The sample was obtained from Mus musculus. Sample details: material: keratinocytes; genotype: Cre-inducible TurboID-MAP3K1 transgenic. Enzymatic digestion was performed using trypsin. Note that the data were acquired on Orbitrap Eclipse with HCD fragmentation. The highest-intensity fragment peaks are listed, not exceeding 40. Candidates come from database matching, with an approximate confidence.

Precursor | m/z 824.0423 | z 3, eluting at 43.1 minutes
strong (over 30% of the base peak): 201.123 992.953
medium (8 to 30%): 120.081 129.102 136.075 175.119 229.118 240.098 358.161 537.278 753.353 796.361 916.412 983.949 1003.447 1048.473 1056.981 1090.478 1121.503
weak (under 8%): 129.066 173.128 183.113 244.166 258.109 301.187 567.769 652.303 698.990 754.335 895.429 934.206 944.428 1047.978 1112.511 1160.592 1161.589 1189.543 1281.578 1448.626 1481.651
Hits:
  DLEQPSYRYEVSSYTDQFSR (confidence 0.99)
Calculated mass: 2469.1084 Da | Error: -1.4 ppm | Backbone bonds with an ion: 13 of 19 | Protein match: Tight junction protein 1 (Tjp1, P39447) | Neutral mass: 2469.105 Da
Peak assignments:
mz,ion
120.081,F immonium
136.075,Y immonium
175.119,y1
201.123,a2
229.118,b2
240.098,int(EQ-18)
258.109,int(EQ)
358.161,b3
537.278,y4
567.769,b9-18(2+)
652.303,y5
753.353,y6
796.361,int(PSYRYE)
916.412,y7
944.428,y15(2+)
983.949,y16-18(2+)
992.953,y16(2+)
1003.447,y8
1047.978,y17-18(2+)
1048.473,y17-17(2+)
1056.981,y17(2+)
1090.478,y9
1121.503,y18(2+)
1189.543,y10
1281.578,b10
1481.651,y12